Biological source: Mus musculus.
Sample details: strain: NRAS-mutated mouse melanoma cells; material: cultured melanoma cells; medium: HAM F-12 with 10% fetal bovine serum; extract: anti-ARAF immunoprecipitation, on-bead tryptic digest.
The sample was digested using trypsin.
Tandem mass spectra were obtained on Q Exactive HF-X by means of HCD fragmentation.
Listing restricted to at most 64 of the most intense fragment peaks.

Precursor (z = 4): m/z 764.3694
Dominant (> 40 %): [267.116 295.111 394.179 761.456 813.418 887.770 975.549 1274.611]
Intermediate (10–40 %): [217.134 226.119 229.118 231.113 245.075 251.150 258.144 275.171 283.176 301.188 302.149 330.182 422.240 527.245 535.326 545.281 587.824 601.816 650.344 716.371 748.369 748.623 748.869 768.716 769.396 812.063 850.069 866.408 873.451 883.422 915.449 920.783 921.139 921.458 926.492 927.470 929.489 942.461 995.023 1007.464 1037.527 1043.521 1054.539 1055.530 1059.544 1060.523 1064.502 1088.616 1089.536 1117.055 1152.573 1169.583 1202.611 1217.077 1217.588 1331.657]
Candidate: M[+15.9949]FVLDEADEMLSRGFKDQIYDIFQK - near certain, 99%
Formula: C137H208N32O43S2 | Calculated mass: 3053.4514 Da | Precursor mass error: -1.0 ppm | Intensity explained: 60% | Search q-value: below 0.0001 | Organism: Mus musculus | Residues whose order the peaks leave open: M1-F2, L11-K16, Q24-K25
Interpreted peaks: 275.17: y2 | 422.24: y3 | 535.33: y4 | 650.34: y5 | 813.42: y6 | 926.49: y7 | 1054.54: y8 | 1169.58: y9 | 929.49: y15^2 | 995.02: y16^2 | 1059.54: y17^2 | 1117.06: y18^2 | 1152.57: y19^2 | 768.72: y19^3 | 1217.08: y20^2 | 1274.61: y21^2 | 850.07: y21^3 | 887.77: y22^3 | 920.78: y23^3 | 295.11: b2 | 394.18: b3 | 258.14: y2-NH3 | 1037.53: y8-NH3 | 231.11: b2-CH4SO | 330.18: b3-CH4SO | 267.12: a2 | 748.37: precursor-CH4SO^4 | 229.12: LD internal | 245.08: DE internal | 748.62: precursor-CH4SO^4 M+1 | 748.87: precursor-CH4SO^4 M+2 | 1217.59: y20^2 M+1